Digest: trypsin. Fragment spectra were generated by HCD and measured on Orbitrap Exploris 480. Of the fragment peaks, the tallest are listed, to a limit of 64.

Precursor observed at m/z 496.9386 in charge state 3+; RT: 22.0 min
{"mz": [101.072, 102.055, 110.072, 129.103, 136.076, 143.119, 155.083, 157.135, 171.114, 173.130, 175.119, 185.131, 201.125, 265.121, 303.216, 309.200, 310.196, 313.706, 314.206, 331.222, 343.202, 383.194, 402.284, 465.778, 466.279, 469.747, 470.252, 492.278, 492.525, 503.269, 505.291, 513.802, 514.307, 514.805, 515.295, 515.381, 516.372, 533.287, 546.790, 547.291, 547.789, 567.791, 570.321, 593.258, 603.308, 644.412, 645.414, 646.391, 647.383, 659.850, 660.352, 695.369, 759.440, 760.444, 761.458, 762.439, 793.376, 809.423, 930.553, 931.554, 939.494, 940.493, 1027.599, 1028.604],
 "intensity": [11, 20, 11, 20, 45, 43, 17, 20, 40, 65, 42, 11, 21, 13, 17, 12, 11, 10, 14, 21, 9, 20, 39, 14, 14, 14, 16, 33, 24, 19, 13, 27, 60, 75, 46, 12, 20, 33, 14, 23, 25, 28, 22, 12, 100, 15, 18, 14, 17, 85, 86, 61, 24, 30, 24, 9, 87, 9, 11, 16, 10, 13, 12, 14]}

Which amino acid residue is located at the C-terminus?
It is arginine (R).

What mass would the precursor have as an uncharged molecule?
1487.794 Da, the result of (m/z minus 1.00728) times 3.

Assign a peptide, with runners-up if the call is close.
VAIAEQVFANDRR, probability 0.99

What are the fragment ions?
imm(Q) = 101.072 | imm(E) = 102.055 | a2 = 143.119 | b2 = 171.114 | y1 = 175.119 | y2 = 331.222 | y8^2 = 503.269 | y9^2 = 567.791 | y10^2 = 603.308 | y11^2 = 659.850 | y11^2 M+1 = 660.352 | y12^2 = 695.369

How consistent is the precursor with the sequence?
Since the calculated m/z is 496.9354, the error works out to +6.4 ppm.